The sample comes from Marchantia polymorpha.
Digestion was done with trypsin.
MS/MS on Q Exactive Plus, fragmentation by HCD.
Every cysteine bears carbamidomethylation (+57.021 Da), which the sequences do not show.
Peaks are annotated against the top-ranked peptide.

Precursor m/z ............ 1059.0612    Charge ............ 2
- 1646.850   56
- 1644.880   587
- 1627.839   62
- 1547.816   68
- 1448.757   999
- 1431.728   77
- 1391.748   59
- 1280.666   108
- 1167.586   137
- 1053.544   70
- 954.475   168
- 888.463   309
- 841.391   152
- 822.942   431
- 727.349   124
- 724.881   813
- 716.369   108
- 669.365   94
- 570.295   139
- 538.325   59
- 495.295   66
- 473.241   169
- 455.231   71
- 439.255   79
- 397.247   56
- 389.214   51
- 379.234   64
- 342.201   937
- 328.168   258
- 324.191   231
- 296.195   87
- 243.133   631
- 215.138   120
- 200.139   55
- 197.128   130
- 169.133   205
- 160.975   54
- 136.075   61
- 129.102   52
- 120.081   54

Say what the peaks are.
389.21 y4; 727.35 y8; 841.39 y9 +N; 954.48 y10 +I; 1053.54 y11 +V; 1167.59 y12 +N; 1280.67 y13 +L; 1448.76 y15 +PA; 724.88 y15²⁺; 1547.82 y16 +V; 1644.88 y17 +P; 822.94 y17²⁺; 888.46 y18²⁺ +M; 243.13 b2 +EL; 342.20 b3 +V; 473.24 b4 +M; 570.30 b5 +P; 669.37 b6 +V; 129.10 y1-H2O; 1431.73 y15-NH3; 716.37 y15-NH3²⁺; 1627.84 y17-NH3; 324.19 b3-H2O; 455.23 b4-H2O; 215.14 a2; 169.13 internal PV-CO; 197.13 internal PV; 328.17 internal VMP; 495.30 internal PALNV

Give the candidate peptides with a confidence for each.
1. ELVMPVPALNVINGGSHAGNK, near certain, 99%

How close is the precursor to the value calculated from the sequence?
The calculated value is m/z 1059.0622, and the resulting error is -1.0 ppm.

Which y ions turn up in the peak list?
y4, y8, y9, y10, y11, y12, y13, y15, y16, y17 and y18.

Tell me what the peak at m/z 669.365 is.
The ion b6 accounts for m/z 669.365: the first 6 residues (ELVMPV), charge 1+.